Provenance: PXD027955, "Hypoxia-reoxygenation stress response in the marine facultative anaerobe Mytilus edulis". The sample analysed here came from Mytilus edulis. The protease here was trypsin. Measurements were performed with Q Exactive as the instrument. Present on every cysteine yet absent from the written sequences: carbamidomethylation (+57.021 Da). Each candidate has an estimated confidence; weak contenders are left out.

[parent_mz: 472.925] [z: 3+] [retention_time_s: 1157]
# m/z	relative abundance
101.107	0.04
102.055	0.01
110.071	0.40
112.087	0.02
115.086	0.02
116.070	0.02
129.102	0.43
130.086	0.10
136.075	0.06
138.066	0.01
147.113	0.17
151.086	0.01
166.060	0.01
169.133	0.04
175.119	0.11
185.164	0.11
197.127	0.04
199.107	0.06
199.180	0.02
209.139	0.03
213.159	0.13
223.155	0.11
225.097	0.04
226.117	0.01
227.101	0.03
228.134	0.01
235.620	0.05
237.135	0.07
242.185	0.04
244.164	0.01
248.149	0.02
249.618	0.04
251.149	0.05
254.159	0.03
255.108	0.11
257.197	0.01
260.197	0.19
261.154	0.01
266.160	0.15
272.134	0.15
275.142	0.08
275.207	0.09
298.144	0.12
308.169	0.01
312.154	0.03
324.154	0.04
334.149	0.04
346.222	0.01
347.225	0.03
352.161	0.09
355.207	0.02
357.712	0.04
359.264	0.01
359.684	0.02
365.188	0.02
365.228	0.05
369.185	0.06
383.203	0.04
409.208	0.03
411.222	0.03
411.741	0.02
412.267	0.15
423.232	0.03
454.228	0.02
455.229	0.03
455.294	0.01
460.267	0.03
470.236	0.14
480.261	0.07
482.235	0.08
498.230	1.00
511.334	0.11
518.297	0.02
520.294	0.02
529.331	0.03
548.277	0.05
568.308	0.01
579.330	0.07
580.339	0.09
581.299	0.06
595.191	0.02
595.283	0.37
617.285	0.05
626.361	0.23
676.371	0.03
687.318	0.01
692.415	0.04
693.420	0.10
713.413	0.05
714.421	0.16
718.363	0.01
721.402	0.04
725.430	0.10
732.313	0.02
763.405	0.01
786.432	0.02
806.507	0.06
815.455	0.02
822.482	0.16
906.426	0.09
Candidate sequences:
1. DRPEPPVDVHKK, 99%
Mods: none; Backbone bonds with an ion: 10 of 11; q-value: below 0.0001; Neutral mass: 1415.753 Da; Residues whose order the peaks leave open: D1-R2
What each peak is: 147.113: y1 | 275.207: y2 | 412.267: y3 | 511.334: y4 | 626.361: y5 | 725.430: y6 | 822.482: y7 | 411.741: y7++ | 460.267: y8++ | 272.134: b2 | 369.185: b3 | 498.230: b4 | 249.618: b4++ | 595.283: b5 | 298.144: b5++ | 906.426: b8 | 129.102: y1-H2O | 130.086: y1-NH3 | 257.197: y2-H2O | 255.108: b2-NH3 | 352.161: b3-NH3 | 470.236: a4 | 169.133: PV-CO internal | 197.127: PV internal | 199.107: PE-CO internal | 209.139: VH-CO internal | 227.101: PE internal | 237.135: VH internal | 254.159: RP internal | 266.160: HK internal | 312.154: PVD internal | 324.154: PEP internal | 365.228: VHK internal | 383.203: RPE internal | 409.208: PPVD internal | 411.222: PVDV internal | 101.107: imm K | 102.055: imm E | 110.071: imm H | 112.087: imm R-NH3